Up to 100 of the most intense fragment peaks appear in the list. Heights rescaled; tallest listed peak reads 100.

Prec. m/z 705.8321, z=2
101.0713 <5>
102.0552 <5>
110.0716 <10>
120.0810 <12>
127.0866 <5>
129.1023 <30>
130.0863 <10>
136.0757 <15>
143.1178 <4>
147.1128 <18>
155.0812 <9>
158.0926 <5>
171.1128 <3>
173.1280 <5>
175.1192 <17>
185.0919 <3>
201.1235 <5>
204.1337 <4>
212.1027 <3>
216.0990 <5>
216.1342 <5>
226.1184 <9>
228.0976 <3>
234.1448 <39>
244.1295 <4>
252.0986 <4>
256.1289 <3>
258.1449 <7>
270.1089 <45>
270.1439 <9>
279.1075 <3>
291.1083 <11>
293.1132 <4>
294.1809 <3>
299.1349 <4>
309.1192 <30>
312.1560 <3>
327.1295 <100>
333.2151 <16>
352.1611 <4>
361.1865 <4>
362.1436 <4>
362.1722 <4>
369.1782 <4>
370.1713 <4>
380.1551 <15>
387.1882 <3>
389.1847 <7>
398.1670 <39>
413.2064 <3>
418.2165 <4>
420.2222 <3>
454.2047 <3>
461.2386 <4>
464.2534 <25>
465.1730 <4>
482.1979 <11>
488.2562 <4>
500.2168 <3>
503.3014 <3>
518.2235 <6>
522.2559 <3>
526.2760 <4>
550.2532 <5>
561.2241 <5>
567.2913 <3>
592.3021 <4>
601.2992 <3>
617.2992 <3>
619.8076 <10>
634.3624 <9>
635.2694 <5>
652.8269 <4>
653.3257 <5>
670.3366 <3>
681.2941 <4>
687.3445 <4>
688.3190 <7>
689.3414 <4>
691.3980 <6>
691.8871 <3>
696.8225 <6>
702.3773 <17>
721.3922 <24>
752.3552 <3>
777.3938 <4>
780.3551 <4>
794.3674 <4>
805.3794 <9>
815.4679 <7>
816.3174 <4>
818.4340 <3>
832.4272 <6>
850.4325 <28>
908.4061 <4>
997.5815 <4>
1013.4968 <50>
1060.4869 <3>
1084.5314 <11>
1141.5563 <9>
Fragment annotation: y1 +K at 147.1128, y2 +S at 234.1448, y3 +V at 333.2151, y4 +M at 464.2534, y6 +GI at 634.3624, y7 +S at 721.3922, y8 +E at 850.4325, y9 +Y at 1013.4968, y10 +A at 1084.5314, y11 +G at 1141.5563, y12++ +P at 619.8076, b3 +[+27.9949]-SGP at 270.1089, b4 +G at 327.1295, b5 +A at 398.1670, y1-H2O at 129.1023, y1-NH3 at 130.0863, y2-H2O at 216.1342, y8-H2O at 832.4272, b3-H2O at 252.0986, b4-H2O at 309.1192, b5-H2O at 380.1551, b9-H2O at 816.3174, a4 at 299.1349, a5 at 370.1713, prec-H2O++ at 696.8225, int GP-CO at 127.0866, int GI-CO at 143.1178, int GP at 155.0812, int GI at 171.1128, int GPG at 212.1027, int PGA at 226.1184, int SGI at 258.1449, int YE at 293.1132, int ESGI at 387.1882, int PGAY at 389.1847, int PGAYE at 518.2235, imm E at 102.0552, imm Y at 136.0757
Assignment: [+27.9949]-SGPGAYESGIMVSK (confidence 85%) / S[+27.9949]GPGAYESGIMVSK (confidence 5%)
These differ only in where the modification sits.
Modifications: formylation on the N-terminus | Calculated mass: 1409.6497 Da | Share of listed intensity explained: 67% | Cleavages seen: 11 of 13 | Measured neutral mass: 1409.650 Da | Order not shown by the fragments: S1-G2, G9-I10

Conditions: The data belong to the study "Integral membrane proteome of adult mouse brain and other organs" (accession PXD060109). Taxonomy: Mus musculus. Conditions of this sample: genotype: wild type; material: skeletal muscle; extract: integral membrane fraction (carbonate-extracted); time: adult. The digestion used trypsin.